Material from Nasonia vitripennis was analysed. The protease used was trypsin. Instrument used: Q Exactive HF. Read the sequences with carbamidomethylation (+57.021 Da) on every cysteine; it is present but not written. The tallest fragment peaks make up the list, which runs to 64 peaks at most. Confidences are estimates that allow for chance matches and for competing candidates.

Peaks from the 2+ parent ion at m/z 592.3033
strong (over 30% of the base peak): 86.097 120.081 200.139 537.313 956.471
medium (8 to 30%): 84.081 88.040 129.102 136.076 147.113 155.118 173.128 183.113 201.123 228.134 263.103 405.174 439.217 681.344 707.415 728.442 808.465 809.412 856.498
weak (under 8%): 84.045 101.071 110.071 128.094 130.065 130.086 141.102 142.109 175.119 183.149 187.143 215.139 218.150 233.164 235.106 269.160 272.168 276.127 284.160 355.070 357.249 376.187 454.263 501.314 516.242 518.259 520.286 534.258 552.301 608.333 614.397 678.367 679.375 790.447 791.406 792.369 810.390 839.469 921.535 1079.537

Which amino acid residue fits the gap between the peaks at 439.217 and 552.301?
Measured gap 113.084 versus residue mass 113.084: a match to leucine or isoleucine (L/I).

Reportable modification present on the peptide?
No, none to report.

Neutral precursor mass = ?
M = (m/z − 1.00728) × 2 = 1182.592 Da.

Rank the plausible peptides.
NIFQEIYEK
Certainty: 0.99
Other candidates: nothing close

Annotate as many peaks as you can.
147.11: y_1 +K, 439.22: y_3 +YE, 552.30: y_4 +I, 681.34: y_5 +E, 956.47: y_7 +FQ, 228.13: b_2 +NI, 129.10: y_1-H2O, 130.09: y_1-NH3, 792.37: y_6-NH3, 200.14: a_2, 405.17: int(FQE), 518.26: int(IFQE), 84.05: E-H2O immonium, 84.08: K-NH3 immonium, 86.10: L/I immonium, 101.07: Q immonium, 120.08: F immonium, 136.08: Y immonium
Apparently also in the isolation window: FDLTGIPPAPR [z=2] - 175.12: y_1, 263.10: b_2, 376.19: b_3, 534.26: b_5, 537.31: y_5, 707.42: y_7, 808.47: y_8